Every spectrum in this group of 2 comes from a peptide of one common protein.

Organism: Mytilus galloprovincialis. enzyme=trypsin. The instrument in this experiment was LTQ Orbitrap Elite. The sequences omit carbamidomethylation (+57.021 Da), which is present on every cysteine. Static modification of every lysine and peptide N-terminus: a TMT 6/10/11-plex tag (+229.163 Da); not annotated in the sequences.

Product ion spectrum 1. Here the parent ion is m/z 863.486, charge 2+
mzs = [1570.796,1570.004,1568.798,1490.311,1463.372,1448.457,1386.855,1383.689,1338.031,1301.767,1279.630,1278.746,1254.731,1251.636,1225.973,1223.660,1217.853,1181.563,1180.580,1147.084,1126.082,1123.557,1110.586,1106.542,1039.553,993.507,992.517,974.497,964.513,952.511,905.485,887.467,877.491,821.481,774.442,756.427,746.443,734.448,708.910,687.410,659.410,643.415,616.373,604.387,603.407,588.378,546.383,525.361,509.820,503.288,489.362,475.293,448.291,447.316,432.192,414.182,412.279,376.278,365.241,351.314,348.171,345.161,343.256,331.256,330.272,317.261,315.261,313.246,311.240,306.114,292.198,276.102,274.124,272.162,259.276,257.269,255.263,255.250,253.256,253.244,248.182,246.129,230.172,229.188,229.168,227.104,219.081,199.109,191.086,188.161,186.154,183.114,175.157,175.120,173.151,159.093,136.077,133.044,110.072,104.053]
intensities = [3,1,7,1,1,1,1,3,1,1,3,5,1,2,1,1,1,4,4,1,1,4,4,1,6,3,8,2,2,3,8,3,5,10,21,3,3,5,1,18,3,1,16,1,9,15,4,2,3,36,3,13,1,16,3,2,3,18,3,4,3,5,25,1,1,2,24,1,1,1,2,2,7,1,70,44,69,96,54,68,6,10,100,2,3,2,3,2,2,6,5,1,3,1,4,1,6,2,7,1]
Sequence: ICIASMSMGVAK (confidence 99%)
What each peak is: tag ion (230.172), b2 (503.288), b1 (343.256), a1 (315.261), b5 (774.442), b4 (687.410), y1 (376.278), b3 (616.373), y2 (447.316), a3 (588.378), a2 (475.293), y6 (821.481), y4 (603.407), b7 (992.517), b6 (905.485), y8 (1039.553), internal-CIA (345.161), y5 (734.448), a6 (877.491), y3 (546.383), b8 (1123.557), b9 (1180.580), y9 (1110.586), b5-H2O (756.427), internal-CIAS (432.192), a5 (746.443), b6-H2O (887.467), immonium C(cam) (133.044), internal-SMG (276.102), b7-H2O (974.497), internal-SMS (306.114), internal-IAS (272.162), immonium M (104.053)

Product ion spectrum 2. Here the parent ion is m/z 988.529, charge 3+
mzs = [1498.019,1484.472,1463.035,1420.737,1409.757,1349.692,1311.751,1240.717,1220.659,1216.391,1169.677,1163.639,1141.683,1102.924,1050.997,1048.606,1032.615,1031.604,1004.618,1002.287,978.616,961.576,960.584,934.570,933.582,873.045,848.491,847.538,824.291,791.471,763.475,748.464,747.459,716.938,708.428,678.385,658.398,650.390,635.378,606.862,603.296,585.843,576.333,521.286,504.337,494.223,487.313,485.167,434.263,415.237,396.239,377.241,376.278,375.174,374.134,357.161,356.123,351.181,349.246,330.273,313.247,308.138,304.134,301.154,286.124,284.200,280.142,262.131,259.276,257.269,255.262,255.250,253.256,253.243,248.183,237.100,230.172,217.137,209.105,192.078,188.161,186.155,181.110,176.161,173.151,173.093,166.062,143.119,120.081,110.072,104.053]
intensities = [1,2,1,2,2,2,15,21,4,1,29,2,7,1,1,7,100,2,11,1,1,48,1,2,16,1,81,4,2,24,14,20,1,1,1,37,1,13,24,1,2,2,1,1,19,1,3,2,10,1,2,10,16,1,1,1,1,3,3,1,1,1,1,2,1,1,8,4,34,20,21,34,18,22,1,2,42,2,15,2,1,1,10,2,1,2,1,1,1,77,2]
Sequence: FGPFIGLAHAAMTAEGDNSVLMQK (confidence 99%)
What each peak is: b8 (1032.615), b6 (848.491), immonium H (110.072), b7 (961.576), tag ion (230.172), b4 (678.385), b9 (1169.677), b5 (791.471), y3 (635.378), b10 (1240.717), y4 (748.464), y2 (504.337), a7 (933.582), y1 (376.278), internal-AH (209.105), b11 (1311.751), a5 (763.475), a4 (650.390), a8 (1004.618), b2 (434.263), b1 (377.241), internal-AH-CO (181.110), internal-AHA (280.142), y7 (1048.606), a9 (1141.683), y5 (847.538), y9 (1220.659), a1 (349.246), internal-AHAA (351.181), y2-NH3 (487.313), y6 (934.570), y10 (1349.692), y11 (1420.737), y8 (1163.639), internal-NSV (301.154), internal-TA (173.093), immonium M (104.053), internal-AAMT (375.174), internal-GDNS (374.134), b9-H2O++ (576.333), internal-AMT (304.134), immonium F (120.081), internal-GPFI (415.237), internal-IGL (284.200), internal-AMT-H2O (286.124)

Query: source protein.
Acyl-coenzyme A oxidase (MGAL_10B014494, A0A8B6F498).

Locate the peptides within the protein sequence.
ICIASMSMGVAK (333-344), FGPFIGLAHAAMTAEGDNSVLMQK (451-474).

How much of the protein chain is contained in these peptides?
36 of 655 residues (5%).